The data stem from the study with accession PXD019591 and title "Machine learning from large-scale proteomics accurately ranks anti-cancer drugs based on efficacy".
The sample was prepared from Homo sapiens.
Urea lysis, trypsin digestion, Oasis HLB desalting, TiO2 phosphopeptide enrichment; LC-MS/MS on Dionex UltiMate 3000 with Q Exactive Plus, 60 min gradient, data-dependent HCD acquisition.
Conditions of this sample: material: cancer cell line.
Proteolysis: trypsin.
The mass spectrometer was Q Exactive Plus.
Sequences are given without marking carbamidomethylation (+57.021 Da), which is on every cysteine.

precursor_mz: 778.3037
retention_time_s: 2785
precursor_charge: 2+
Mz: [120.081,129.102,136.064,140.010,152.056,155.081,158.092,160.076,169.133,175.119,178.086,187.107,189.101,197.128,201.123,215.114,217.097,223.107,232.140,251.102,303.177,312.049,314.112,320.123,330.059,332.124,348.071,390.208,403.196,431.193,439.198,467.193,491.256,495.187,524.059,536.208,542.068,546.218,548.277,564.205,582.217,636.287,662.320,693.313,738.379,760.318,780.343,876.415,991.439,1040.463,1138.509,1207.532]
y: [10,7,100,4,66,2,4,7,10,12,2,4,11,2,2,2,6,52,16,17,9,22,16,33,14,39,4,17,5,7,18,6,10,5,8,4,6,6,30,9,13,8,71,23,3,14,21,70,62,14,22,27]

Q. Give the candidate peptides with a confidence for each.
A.
#1 SYS[+79.9663]FDVDNGTSAGR (confident)

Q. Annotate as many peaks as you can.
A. [(175.119, "y1 +R"), (232.140, "y2 +G"), (303.177, "y3 +A"), (390.208, "y4 +S"), (491.256, "y5 +T"), (548.277, "y6 +G"), (662.320, "y7 +N"), (876.415, "y9 +VD"), (991.439, "y10 +D"), (1138.509, "y11 +F"), (251.102, "b2 +SY"), (158.092, "y1-NH3"), (215.114, "y2-NH3"), (760.318, "y8-NH3"), (1207.532, "y12-H3PO4"), (320.123, "b3-H3PO4"), (467.193, "b4-H3PO4"), (582.217, "b5-H3PO4"), (223.107, "a2"), (120.081, "imm. F")]

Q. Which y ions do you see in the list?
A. y1, y2, y3, y4, y5, y6, y7, y9, y10 and y11.

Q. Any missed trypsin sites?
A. None.